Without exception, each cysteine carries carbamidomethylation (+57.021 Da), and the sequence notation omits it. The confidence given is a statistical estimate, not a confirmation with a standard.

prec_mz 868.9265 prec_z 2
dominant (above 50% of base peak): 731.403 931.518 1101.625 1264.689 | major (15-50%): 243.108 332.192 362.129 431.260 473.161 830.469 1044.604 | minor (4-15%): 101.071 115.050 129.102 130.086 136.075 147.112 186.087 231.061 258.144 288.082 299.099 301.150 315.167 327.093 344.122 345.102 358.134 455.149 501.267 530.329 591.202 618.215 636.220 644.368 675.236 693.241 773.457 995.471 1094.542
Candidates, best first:
- DDGGQYGITVSNVVGQK | 0.99
Mods: none
Monoisotopic mass: 1735.8377 Da
Precursor error: +0.4 ppm
Backbone bonds with an ion: 14 of 16
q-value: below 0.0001
What each peak is: {"imm(Q)": 101.071, "internal GG": 115.050, "y1-H2O": 129.102, "y1-NH3": 130.086, "imm(Y)": 136.075, "y1": 147.112, "internal GQ": 186.087, "b2": 231.061, "internal GGQ": 243.108, "y2-NH3": 258.144, "b3": 288.082, "internal VSN": 301.150, "y3-NH3": 315.167, "b4-H2O": 327.093, "y3": 332.192, "b4": 345.102, "internal DGGQ": 358.134, "y4": 431.260, "b5-H2O": 455.149, "b5": 473.161, "y5": 530.329, "b6-H2O": 618.215, "b6": 636.220, "y6": 644.368, "b7-H2O": 675.236, "b7": 693.241, "y7": 731.403, "y8": 830.469, "y9": 931.518, "y10": 1044.604, "y11": 1101.625, "y12": 1264.689}

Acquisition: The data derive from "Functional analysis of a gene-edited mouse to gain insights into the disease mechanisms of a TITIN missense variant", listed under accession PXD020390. Species sampled: Mus musculus. Sample details: material: heart. The protease used was trypsin. Run on Q Exactive.